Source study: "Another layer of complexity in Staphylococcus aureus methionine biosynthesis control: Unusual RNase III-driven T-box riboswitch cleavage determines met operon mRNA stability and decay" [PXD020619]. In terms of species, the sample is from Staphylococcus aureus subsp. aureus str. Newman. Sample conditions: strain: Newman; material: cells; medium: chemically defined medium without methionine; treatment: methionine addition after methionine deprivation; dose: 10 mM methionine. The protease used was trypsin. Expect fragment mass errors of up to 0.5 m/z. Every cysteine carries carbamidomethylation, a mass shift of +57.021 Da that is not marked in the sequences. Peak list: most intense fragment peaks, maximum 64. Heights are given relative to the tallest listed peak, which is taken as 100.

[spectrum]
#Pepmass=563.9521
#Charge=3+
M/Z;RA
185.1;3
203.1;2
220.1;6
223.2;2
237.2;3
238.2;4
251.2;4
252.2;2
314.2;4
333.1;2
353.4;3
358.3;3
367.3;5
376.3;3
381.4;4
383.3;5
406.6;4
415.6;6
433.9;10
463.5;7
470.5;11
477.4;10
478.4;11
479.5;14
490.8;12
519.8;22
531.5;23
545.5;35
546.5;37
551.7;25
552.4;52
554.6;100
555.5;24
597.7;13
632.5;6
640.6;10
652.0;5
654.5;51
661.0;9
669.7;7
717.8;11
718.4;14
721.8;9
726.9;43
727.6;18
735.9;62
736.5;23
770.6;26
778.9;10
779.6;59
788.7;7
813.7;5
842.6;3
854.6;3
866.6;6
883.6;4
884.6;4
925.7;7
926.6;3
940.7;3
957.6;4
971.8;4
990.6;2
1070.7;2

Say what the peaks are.
383.3: y(3)+
957.6: y(8)+
479.5: y(8)++
726.9: y(12)++
238.2: b(2)+
415.6: b(7)++
597.7: b(10)++
654.5: b(11)++
735.9: b(12)++
779.6: b(13)++
203.1: y(2)-NH3+
478.4: y(4)-H2O+
717.8: y(12)-H2O++
770.6: b(13)-H2O++

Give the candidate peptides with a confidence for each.
1. TK(+8)DDK(+8)EPQVHIYSN (high, 99%)

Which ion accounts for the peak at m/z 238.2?
The ion b(2)+ accounts for m/z 238.2: the first 2 residues (TK), charge 1+.

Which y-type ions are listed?
y3, y8 and y12.

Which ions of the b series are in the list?
b2, b7, b10, b11, b12 and b13.

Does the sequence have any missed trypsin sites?
No missed cleavages.